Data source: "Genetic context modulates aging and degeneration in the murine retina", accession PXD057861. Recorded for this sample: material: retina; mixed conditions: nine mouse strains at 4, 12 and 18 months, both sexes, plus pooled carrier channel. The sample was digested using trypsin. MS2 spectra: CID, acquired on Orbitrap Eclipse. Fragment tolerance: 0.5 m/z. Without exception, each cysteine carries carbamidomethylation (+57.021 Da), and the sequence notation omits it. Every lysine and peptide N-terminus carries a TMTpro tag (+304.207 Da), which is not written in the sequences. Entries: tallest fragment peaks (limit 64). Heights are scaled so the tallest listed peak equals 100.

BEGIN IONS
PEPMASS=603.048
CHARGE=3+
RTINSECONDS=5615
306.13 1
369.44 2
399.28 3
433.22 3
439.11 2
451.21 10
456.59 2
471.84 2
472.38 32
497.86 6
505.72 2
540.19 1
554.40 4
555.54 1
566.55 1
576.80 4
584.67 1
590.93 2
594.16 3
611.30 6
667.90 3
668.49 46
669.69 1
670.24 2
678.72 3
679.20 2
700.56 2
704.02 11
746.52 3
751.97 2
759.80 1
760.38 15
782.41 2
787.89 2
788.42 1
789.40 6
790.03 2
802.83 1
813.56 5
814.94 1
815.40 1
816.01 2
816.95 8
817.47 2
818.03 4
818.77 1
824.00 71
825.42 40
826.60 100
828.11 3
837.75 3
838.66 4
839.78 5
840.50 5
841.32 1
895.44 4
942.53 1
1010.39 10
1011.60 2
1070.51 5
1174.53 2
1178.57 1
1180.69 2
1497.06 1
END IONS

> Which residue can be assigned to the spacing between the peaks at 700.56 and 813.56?
Spacing 113.00 -> leucine or isoleucine (L/I), residue mass 113.08.

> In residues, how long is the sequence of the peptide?
10 amino acid residues.

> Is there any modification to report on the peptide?
None to report.

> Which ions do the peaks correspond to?
472.38 (y4), 700.56 (y6), 813.56 (y7), 1070.51 (y9), 369.44 (b1^2), 497.86 (b3^2), 554.40 (b4^2), 611.30 (b5^2), 668.49 (b6^2), 704.02 (b7^2), 760.38 (b8^2), 816.95 (b9^2), 837.75 (a2)

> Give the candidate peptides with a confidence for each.
  KQELLDALIR | 99%

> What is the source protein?
X-ray repair cross-complementing protein 6 (Xrcc6, P23475), residues 594 to 603.

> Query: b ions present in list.
b1, b3, b4, b5, b6, b7, b8 and b9.

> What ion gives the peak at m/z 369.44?
Identity of m/z 369.44: b1^2 - the first residue (K), charge 2+.